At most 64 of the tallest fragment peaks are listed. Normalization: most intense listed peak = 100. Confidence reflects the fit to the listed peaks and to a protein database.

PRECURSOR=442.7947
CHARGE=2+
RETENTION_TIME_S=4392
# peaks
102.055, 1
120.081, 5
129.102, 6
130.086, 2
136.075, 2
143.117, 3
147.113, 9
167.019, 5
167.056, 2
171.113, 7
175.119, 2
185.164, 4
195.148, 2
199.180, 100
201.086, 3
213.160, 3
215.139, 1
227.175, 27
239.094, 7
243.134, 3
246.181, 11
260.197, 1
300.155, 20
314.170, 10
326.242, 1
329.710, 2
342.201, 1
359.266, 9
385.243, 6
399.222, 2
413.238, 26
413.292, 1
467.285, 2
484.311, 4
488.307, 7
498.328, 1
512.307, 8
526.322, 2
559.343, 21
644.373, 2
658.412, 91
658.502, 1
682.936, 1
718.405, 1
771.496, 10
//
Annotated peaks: y1 = 147.113 | y2 = 246.181 | y3 = 359.266 | y4 = 488.307 | y5 = 559.343 | y6 = 658.412 | y6^2+ = 329.710 | y7 = 771.496 | b2 = 227.175 | b3 = 326.242 | b5 = 526.322 | y1-H2O = 129.102 | y1-NH3 = 130.086 | a2 = 199.180 | a5 = 498.328 | internal VA-CO = 143.117 | internal VA = 171.113 | internal IV-CO = 185.164 | internal AE = 201.086 | internal IV = 213.160 | internal EL-CO = 215.139 | internal EL = 243.134 | internal VAE = 300.155 | internal AEL = 314.170 | internal ELV = 342.201 | internal IVAE = 413.238 | imm E = 102.055
Peptide: LIVAELVK - high
Calculated mass: 883.5743 Da
Bonds covered: 7 of 7
Measured neutral mass: 883.575 Da
Residues whose order the peaks leave open: none

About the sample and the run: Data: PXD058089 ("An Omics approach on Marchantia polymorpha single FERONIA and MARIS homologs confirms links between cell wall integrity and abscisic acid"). Source species: Marchantia polymorpha. The protease here was trypsin. The peptide ions were fragmented by HCD; the mass spectrometer was Q Exactive Plus.